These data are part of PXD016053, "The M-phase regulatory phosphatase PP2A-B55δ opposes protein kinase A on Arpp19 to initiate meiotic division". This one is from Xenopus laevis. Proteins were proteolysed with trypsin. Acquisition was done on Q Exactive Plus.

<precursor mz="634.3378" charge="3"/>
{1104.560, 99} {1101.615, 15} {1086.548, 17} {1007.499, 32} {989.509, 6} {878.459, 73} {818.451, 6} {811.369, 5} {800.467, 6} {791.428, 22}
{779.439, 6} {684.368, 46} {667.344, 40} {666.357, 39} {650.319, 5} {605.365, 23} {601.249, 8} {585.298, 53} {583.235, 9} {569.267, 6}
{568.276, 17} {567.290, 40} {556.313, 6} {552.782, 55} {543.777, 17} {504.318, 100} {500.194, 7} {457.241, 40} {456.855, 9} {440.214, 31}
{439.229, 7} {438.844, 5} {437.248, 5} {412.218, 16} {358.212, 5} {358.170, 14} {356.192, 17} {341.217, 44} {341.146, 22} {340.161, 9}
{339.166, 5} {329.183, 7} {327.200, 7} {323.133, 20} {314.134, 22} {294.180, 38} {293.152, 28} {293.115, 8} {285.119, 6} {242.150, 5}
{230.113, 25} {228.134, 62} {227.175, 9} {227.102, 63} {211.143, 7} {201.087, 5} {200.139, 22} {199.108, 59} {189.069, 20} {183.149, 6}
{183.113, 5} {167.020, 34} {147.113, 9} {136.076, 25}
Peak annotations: 147.113 [y1] | 183.149 [internal LP-CO] | 199.108 [internal TP] | 200.139 [internal QV-CO] | 211.143 [internal LP] | 227.102 [internal PE] | 228.134 [internal QV] | 230.113 [b2] | 294.180 [y2] | 314.134 [internal PES] | 327.200 [internal VQV] | 329.183 [internal TQV] | 340.161 [b3-H2O] | 341.146 [b3-NH3] | 341.217 [internal QVL] | 356.192 [internal QVQ] | 358.170 [b3] | 358.212 [internal PLF] | 439.229 [b4-H2O] | 440.214 [b4-NH3] | 457.241 [b4] | 504.318 [y4] | 543.777 [y10-H2O^2] | 552.782 [y10^2] | 567.290 [b5-H2O] | 568.276 [b5-NH3] | 585.298 [b5] | 601.249 [internal PESGET] | 605.365 [y5] | 666.357 [b6-H2O] | 667.344 [b6-NH3] | 684.368 [b6] | 779.439 [b7-H2O] | 791.428 [y7] | 878.459 [y8] | 1007.499 [y9] | 1086.548 [y10-H2O] | 1104.560 [y10]
Best candidate: QTQVQVLPESGETPLFK, 99%
Chemical formula: C85H137N21O28; Precursor mass error: -1.4 ppm; Matched intensity: 81%; Cleavages seen: 13 of 16; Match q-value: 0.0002; Observed mass: 1899.992 Da